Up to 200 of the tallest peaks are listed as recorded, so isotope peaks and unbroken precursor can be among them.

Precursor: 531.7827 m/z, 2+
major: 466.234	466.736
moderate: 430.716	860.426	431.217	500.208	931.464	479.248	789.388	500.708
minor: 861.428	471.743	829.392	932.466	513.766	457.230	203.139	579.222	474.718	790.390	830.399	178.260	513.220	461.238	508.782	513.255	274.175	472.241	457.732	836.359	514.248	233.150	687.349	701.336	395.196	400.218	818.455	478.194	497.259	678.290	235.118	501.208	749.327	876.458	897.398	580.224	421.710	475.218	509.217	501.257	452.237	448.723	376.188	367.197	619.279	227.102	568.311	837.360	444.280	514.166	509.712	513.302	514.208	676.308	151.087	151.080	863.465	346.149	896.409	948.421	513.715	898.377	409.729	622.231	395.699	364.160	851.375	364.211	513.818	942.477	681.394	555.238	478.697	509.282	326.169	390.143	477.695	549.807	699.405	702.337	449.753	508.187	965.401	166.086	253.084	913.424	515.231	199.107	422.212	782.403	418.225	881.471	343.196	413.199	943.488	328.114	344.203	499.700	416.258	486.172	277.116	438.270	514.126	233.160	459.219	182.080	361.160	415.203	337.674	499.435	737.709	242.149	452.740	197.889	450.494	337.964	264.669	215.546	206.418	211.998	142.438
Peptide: HPEPASGLAAL
Posterior probability: 90%
Other contenders: nothing close
Modified residues: none; Precursor error: +0.3 ppm; Intensity explained: 71%; Cleavages seen: 7 of 10; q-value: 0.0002; From protein: Fatty acid synthase (FASN, P49327)
Assigned peaks:
mz,ion
199.107,int(PE-CO)
203.139,y2
227.102,int(PE)
235.118,b2
242.149,int(GLA)
274.175,y3
346.149,b3-H2O
364.160,b3
395.196,b8^2
395.699,b8^2 13C
421.710,b9-H2O^2
422.212,b9-H2O^2 13C
430.716,b9^2
431.217,b9^2 13C
444.280,y5
457.230,b10-H2O^2
457.732,b10-H2O^2 13C
466.234,b10^2
466.736,b10^2 13C
513.302,y6-H2O
619.279,b6
676.308,b7
681.394,y8-H2O
699.405,y8
789.388,b8
790.390,b8 13C
860.426,b9
861.428,b9 13C
931.464,b10
932.466,b10 13C

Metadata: The sample was taken from Homo sapiens. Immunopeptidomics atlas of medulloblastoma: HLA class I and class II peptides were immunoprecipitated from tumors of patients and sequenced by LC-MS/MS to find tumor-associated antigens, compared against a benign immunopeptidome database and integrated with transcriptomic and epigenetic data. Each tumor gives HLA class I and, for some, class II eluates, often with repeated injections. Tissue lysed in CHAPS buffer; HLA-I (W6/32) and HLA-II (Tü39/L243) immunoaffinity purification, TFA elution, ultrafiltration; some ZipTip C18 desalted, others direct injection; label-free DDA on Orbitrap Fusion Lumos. No protease was added before measurement. The mass spectrometer used was Orbitrap Fusion Lumos, with CID as the fragmentation method.